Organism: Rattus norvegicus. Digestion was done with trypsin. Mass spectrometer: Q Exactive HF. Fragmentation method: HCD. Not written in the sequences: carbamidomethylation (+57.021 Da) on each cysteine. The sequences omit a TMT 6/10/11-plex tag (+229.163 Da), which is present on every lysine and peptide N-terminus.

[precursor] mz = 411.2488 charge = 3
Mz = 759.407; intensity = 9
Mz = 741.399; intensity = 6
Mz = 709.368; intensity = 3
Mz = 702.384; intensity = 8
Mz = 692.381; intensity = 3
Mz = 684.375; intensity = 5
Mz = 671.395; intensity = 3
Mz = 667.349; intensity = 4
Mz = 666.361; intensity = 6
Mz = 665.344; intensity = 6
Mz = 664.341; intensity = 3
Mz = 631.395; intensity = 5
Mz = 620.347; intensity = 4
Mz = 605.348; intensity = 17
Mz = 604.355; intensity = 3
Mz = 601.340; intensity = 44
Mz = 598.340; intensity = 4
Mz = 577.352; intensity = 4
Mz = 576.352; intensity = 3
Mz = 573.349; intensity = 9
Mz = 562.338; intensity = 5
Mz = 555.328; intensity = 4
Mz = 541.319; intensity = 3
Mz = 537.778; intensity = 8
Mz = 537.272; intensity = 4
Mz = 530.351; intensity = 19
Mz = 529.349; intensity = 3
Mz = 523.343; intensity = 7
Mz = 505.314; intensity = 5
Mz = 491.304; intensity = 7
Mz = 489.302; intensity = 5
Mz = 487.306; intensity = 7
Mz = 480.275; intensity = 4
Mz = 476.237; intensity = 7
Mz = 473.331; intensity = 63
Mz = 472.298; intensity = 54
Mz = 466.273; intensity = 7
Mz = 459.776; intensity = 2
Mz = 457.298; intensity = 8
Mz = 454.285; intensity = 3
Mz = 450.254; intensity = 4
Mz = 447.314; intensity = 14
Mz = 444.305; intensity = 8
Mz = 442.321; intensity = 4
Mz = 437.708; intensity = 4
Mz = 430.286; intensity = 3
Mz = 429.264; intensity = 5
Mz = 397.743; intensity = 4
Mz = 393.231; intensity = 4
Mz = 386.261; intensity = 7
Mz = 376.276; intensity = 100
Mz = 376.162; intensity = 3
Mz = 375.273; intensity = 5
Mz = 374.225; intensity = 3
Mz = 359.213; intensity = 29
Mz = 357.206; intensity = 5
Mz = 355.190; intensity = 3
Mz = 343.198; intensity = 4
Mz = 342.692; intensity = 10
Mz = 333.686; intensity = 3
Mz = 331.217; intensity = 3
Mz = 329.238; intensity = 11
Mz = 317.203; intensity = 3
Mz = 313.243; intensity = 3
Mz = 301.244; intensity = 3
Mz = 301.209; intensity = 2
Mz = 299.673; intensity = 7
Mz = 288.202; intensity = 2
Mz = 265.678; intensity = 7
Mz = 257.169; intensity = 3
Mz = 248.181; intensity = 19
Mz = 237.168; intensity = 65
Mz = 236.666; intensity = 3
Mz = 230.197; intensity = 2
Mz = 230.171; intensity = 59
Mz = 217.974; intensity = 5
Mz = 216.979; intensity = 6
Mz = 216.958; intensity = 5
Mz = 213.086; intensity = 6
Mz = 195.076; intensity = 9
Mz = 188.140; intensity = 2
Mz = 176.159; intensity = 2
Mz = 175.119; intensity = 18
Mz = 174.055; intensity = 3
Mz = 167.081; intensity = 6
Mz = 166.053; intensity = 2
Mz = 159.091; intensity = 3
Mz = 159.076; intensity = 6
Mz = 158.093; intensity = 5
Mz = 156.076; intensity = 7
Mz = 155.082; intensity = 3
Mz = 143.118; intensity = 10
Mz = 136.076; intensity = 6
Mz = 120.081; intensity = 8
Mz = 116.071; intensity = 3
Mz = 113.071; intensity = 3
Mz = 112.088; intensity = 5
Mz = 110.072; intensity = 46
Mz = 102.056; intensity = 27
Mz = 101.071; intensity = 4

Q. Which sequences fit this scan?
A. ELETGPK
Conf.: confident, 99%
Next best: none found

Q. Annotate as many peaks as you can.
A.
* 376.276 = y1
* 237.168 = y2++
* 473.331 = y2
* 230.171 = intact tag
* 472.298 = b2
* 601.340 = b3
* 359.213 = b1
* 102.056 = imm E
* 530.351 = y3
* 573.349 = a3
* 759.407 = b5
* 702.384 = b4
* 444.305 = a2
* 265.678 = y3++
* 159.076 = int(TG)
* 741.399 = b5-H2O
* 631.395 = y4
* 684.375 = b4-H2O
* 155.082 = int(GP)
* 454.285 = b2-H2O
* 331.217 = a1
* 257.169 = y3-NH3++

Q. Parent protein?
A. Src substrate cortactin (Cttn, Q66HL2), residues 73 to 79; it is shared, with other genes numbering 1.

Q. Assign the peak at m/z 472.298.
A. m/z 472.298 = b2; the first 2 residues (EL), charge 1+.

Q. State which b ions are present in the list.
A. b1, b2, b3, b4 and b5.